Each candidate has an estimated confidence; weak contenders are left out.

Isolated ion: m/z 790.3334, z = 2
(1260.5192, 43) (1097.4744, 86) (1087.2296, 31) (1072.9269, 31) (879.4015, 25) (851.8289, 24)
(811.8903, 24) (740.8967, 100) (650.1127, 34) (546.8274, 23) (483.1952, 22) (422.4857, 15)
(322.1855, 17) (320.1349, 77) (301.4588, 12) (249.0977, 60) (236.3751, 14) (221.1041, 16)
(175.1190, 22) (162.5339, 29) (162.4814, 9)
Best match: [Gln->pyro-Glu]-QHAYSMAQNEDFR 99%
Modified residues: cyclisation to pyroglutamate on the N-terminus
Elemental formula: C67H94N20O23S
Monoisotopic mass: 1578.6521 Da
Intensity explained: 52%
Backbone bonds with an ion: 6 of 12
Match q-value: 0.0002
Measured neutral mass: 1578.652 Da
Order not fixed by the main ion series: Q1-H2, S5-M6, A7-D11
Ion assignments: 175.1190: y1, 322.1855: y2, 879.4015: y7, 1097.4744: y9, 1260.5192: y10, 249.0977: b2, 320.1349: b3, 483.1952: b4, 221.1041: a2

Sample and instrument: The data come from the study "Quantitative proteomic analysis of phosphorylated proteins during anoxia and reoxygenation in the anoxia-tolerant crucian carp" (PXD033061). Species: Carassius carassius. The sample: material: brain; extract: phosphopeptides (TiO2 enrichment). Digested with trypsin. Mass spectrometer: Q Exactive.